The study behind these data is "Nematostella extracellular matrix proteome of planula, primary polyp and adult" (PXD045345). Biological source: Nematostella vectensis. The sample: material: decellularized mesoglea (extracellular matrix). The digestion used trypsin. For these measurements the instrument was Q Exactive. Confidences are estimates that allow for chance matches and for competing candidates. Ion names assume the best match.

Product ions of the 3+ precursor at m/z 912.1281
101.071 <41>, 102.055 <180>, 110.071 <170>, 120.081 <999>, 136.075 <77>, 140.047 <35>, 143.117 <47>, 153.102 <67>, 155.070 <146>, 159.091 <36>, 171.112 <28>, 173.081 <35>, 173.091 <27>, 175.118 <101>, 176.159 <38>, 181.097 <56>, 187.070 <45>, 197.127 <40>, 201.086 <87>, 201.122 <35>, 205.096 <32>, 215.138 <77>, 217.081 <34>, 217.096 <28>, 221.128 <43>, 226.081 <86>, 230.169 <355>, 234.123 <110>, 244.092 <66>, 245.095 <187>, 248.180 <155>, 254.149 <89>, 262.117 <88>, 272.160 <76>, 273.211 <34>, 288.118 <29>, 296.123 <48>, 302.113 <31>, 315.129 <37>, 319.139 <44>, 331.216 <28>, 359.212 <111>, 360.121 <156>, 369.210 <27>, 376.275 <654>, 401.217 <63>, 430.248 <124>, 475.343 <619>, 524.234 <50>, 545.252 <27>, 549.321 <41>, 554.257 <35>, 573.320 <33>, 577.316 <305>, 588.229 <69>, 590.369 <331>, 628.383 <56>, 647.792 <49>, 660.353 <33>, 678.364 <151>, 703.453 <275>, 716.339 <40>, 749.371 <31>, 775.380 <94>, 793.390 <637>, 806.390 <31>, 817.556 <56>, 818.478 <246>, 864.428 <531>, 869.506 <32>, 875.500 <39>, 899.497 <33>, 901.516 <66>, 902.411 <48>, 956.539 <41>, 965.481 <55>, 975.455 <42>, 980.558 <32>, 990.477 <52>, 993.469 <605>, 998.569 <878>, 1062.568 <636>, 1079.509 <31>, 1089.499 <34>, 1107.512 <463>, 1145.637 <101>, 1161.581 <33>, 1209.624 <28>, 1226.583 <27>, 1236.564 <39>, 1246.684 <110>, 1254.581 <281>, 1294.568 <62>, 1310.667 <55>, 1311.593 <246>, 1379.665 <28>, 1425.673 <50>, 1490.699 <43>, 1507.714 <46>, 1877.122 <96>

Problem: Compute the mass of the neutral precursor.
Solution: A neutral mass of 2733.362 Da follows from (m/z − 1.00728) × 3.

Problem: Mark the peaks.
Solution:
imm. E: 102.055
imm. F: 120.081
int GI-CO: 143.117
int GI: 171.112
int AE-CO: 173.091
int DA: 187.070
int IT-H2O: 197.127
int AE: 201.086
int FG: 205.096
int IT: 215.138
int TD: 217.081
int EN-H2O: 226.081
cleaved tag: 230.169
int NF-CO: 234.123
int EN: 244.092
int PM(ox): 245.095
int GIT-H2O: 254.149
int NF: 262.117
int GIT: 272.160
int TDA: 288.118
int AEN: 315.129
int NFG: 319.139
a1: 331.216
b1: 359.212
int PM(ox)D: 360.121
y1: 376.275
b2: 430.248
y2: 475.343
a3: 549.321
b3: 577.316
int PM(ox)DLD: 588.229
y3: 590.369
b4-H2O: 660.353
b4: 678.364
y4: 703.453
b5-H2O: 775.380
b5: 793.390
y5: 818.478
b6: 864.428
y6-CH4SO: 901.516
a7: 965.481
b7-H2O: 975.455
b7: 993.469
y7-CH4SO: 998.569
y7: 1062.568
b8-H2O: 1089.499
b8: 1107.512
y8-CH4SO: 1145.637
y8: 1209.624
a9: 1226.583
b9-H2O: 1236.564
y9-CH4SO: 1246.684
b9: 1254.581
b10-NH3: 1294.568
b10: 1311.593
b12-H2O: 1507.714

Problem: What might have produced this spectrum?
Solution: (tmt)-EAFTDAENFGITFPM(ox)DLDVK(tmt) (near certain, 99%)

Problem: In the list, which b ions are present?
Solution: b1, b2, b3, b4, b5, b6, b7, b8, b9 and b10.